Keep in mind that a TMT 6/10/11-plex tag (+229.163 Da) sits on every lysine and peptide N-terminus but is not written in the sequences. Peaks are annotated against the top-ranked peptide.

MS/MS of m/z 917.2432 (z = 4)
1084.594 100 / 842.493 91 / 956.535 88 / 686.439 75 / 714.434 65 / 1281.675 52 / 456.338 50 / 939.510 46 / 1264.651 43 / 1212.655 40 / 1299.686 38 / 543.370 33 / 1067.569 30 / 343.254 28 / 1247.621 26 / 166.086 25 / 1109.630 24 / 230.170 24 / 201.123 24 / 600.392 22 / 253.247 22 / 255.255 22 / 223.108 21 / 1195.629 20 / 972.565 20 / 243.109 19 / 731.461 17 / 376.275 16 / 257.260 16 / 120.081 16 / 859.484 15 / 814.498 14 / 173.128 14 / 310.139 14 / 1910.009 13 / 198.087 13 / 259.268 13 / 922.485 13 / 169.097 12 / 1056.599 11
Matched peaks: 120.081 [Imm-F], 230.170 [intact tag], 376.275 [y1], 686.439 [y4], 859.484 [b6], 972.565 [b7], 1109.630 [b8], 1910.009 [b15]
Top candidate: AITTGWLHPSINQFNPEPAVDFDTVPNVK (0.60) / another sequence or form (0.40)

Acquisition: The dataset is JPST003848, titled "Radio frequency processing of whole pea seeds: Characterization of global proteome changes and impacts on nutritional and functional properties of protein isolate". Sample source (organism): Lathyrus oleraceus subsp. oleraceus. Proteins were proteolysed with trypsin. Acquisition instrument: Q Exactive.